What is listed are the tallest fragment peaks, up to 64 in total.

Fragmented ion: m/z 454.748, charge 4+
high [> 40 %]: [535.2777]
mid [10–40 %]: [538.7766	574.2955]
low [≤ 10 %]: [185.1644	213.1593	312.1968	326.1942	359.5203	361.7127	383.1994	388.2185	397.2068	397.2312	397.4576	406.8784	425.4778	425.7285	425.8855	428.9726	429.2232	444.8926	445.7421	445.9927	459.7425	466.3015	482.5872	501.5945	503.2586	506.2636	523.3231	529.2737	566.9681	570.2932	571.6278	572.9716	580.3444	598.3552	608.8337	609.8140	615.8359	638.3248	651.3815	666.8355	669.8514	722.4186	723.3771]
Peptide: VLTGLGGAAASSHRDIYK
How sure: high
Calculated mass: 1814.9639 Da
Organism: Mus musculus
Measured neutral mass: 1814.963 Da
Matched peaks: a2 = 185.1644; b2 = 213.1593; y9+++ = 359.5203; y10+++ = 383.1994; y11+++ = 406.8784; y12+++ = 425.8855; y13+++ = 444.8926; y7++ = 459.7425; b5-H2O = 466.3015; y14+++ = 482.5872; y15+++ = 501.5945; y8++ = 503.2586; b6-H2O = 523.3231; y16+++ = 535.2777; y9++ = 538.7766; y17+++ = 572.9716; y10++ = 574.2955; b7-H2O = 580.3444; b7 = 598.3552; y11++ = 609.8140; y12++ = 638.3248; b8-H2O = 651.3815; y13++ = 666.8355; b9-H2O = 722.4186; y14++ = 723.3771

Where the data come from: organism=Mus musculus. The sample: material: hippocampal synaptosomes; treatment: DSSO cross-linking. Digestion: trypsin. Spectra from LTQ Orbitrap, fragmentation method CID.